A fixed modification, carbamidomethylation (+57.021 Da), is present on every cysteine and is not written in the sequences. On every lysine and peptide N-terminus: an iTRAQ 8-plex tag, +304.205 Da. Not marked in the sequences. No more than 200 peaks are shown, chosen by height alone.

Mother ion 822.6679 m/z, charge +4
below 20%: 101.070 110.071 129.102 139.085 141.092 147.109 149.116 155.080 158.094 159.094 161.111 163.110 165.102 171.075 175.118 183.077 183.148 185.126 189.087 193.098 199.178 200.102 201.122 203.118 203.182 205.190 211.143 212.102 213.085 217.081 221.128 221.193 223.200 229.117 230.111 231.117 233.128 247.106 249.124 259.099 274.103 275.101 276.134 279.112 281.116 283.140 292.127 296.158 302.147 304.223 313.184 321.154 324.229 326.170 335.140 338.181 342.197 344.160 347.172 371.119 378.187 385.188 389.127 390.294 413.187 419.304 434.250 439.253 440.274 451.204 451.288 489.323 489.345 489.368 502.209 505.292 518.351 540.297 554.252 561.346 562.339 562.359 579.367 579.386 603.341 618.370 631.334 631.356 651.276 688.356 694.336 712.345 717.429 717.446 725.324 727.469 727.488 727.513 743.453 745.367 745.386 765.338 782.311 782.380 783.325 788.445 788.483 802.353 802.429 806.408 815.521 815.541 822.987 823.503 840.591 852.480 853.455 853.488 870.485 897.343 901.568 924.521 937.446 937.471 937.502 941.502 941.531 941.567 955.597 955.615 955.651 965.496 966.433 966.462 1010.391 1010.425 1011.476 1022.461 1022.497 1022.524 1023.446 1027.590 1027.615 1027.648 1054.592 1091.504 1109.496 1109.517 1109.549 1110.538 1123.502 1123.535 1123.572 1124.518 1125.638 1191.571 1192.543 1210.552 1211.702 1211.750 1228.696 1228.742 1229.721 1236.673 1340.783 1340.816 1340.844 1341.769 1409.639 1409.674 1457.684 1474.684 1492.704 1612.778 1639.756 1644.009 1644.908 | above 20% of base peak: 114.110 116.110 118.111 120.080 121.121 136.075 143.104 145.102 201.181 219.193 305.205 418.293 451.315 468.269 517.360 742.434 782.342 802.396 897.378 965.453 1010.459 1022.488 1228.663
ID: YYGGGYGSTQATFMVFQALAQYQK
Conf.: almost certain
Modifications: only the fixed ones | Chemical formula: C138[13C]14H223N35[15N]2O42S | Calculated monoisotopic mass: 3286.6582 Da | Mass error: -4.8 ppm | Explained intensity: 29% | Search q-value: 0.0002 | Measured neutral mass: 3286.642 Da
Fragment annotation: imm Y (136.075); b5 (802.396); tag reporter (114.110); b1 (468.269); y1 (451.315); tag reporter (116.110); y3 (742.434); tag reporter (118.111); tag reporter (121.121); b6 (965.453); b7 (1022.488); y5 (941.531); b2 (631.334); a1 (440.274); y2-NH3 (562.359); b3 (688.356); y2 (579.386); b8 (1109.517); y4 (870.485); b4 (745.386); y4-NH3 (853.455); b8-H2O (1091.504); a6 (937.471); a2 (603.341); b9-H2O (1192.543); imm Q (101.070); b6 13C (966.462); y7 (1125.638); b9 (1210.552); b11 (1409.639); internal QAL (313.184); y6 (1054.592); y8-NH3 (1236.673); b13-H2O (1639.756); b12-H2O (1492.704); y4-H2O (852.480)

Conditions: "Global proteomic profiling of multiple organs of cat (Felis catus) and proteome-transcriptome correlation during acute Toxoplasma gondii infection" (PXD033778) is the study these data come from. Sample organism: Felis catus. Sample details: time: 7 days post-infection. Proteolysis was carried out with trypsin. Acquisition instrument: TripleTOF 5600.